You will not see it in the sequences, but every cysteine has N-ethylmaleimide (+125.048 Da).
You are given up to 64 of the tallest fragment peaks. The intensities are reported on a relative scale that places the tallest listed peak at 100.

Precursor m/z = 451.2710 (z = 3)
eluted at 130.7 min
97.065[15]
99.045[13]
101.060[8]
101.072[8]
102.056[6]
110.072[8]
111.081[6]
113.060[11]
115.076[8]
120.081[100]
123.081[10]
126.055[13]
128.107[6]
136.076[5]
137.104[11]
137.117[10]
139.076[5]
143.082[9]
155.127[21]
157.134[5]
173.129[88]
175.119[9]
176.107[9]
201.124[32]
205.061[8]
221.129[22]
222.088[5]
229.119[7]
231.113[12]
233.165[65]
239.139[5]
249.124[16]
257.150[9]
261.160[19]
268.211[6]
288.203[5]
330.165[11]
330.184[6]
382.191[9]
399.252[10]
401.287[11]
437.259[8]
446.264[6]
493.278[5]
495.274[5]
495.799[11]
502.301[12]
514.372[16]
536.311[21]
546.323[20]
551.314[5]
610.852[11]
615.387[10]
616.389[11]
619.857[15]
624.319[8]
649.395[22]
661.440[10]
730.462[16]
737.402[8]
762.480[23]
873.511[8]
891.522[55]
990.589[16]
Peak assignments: y1 = 155.127, y2 = 268.211, y3 = 399.252, y4 = 536.311, y5 = 649.395, y6 = 762.480, y7 = 891.522, y7++ = 446.264, y8 = 990.589, y8++ = 495.799, y9++ = 546.323, y10++ = 619.857, b2 = 261.160, y1-H2O = 137.117, y7-H2O = 873.511, y7-H2O++ = 437.259, y10-H2O++ = 610.852, a2 = 233.165, internal TV-CO = 173.129, internal TV = 201.124, internal FT-CO = 221.129, internal VE = 229.119, internal FT-H2O = 231.113, internal FT = 249.124, internal TVE = 330.165, internal LHM = 382.191, internal EILH = 493.278, internal ILHM = 495.274, imm E = 102.056, imm H = 110.072, imm F = 120.081
Proposed peptide: IFTVEILHMIK[Label:13C(6)15N(2)]
Assignment confidence: 0.99
Modified residues: a heavy SILAC label on K11
Elemental formula: C58[13C]6H106N12[15N]2O15S
Mass error: +6.4 ppm
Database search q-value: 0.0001
Organism: Drosophila melanogaster
Order not fixed by the main ion series: none

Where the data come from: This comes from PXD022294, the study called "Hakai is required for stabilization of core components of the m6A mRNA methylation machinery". Taxonomy: Drosophila melanogaster. Experimental condition: strain: S2R+; material: cells; silac mix: Hakai knockdown (heavy) vs lacZ control knockdown (light), forward. Proteolysis: trypsin. Tandem mass spectra were obtained on Q Exactive Plus by means of HCD fragmentation.